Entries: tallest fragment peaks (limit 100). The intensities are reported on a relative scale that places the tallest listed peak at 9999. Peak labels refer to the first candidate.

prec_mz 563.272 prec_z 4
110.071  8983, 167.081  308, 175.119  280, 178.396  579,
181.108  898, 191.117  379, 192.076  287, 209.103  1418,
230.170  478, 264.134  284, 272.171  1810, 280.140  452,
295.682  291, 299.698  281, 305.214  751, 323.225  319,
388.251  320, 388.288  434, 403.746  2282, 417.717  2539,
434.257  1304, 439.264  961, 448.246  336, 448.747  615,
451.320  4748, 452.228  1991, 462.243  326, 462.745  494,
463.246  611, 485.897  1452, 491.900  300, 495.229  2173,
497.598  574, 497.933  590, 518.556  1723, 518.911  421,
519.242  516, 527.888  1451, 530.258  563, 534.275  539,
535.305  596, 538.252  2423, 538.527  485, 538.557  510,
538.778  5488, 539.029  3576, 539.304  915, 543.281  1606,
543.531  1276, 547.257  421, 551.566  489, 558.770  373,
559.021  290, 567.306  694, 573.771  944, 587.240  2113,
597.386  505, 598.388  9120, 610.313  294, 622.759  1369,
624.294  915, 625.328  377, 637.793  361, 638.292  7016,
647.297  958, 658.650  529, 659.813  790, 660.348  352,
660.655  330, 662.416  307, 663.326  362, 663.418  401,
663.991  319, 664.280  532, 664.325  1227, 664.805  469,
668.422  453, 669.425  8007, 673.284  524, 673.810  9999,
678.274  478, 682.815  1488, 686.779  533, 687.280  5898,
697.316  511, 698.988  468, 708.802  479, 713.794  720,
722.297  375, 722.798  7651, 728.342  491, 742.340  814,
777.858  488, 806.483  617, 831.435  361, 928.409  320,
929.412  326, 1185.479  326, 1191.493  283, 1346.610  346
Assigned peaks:
- 451.320: y(1)
- 598.388: y(2)
- 299.698: y(2)^2
- 669.425: y(3)
- 806.483: y(4)
- 403.746: y(4)^2
- 439.264: y(5)^2
- 539.304: y(7)^2
- 625.328: y(9)^2
- 434.257: b(1)
- 295.682: b(2)^2
- 417.717: b(4)^2
- 587.240: b(7)^2
- 622.759: b(8)^2
- 687.280: b(9)^2
- 722.798: b(10)^2
- 527.888: b(11)^3
- 551.566: b(12)^3
- 452.228: b(5)-98^2
- 538.252: b(7)-98^2
- 573.771: b(8)-98^2
- 638.292: b(9)-98^2
- 678.274: b(9)-18^2
- 1346.610: b(10)-98
- 673.810: b(10)-98^2
- 713.794: b(10)-18^2
- 742.340: b(11)-98^2
- 777.858: b(12)-98^2
- 538.778: precursor-98^4
- 558.770: precursor-18^4
- 559.021: precursor-17^4
- 181.108: int AH-28
- 209.103: int AH
- 280.140: int AHA
- 110.071: immonium H
- 305.214: whole tag
- 539.029: precursor-98^4 13C
Candidate: [TMTpro]-EREDS[Phospho]GDAEAHAFK[TMTpro]
P(correct): 99%
Modified residues: a TMTpro tag on the N-terminus, phosphorylation on S5 and a TMTpro tag on K14
Theoretical neutral mass: 2249.0611 Da
Share of listed intensity explained: 72%
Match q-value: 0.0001
Source protein: Bromodomain-containing protein 7 (BRD7, Q9NPI1)
Position in protein: 275-288
Taxon: Homo sapiens
Neutral mass: 2249.059 Da
Order taken from the database: E3-D4, G6-D7

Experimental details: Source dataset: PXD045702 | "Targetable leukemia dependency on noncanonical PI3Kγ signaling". The sample is from Homo sapiens. Sample conditions: extract: phosphopeptide enrichment (Fe-NTA). Enzyme: trypsin. Instrument used: Orbitrap Fusion Lumos. Fragmentation used: HCD.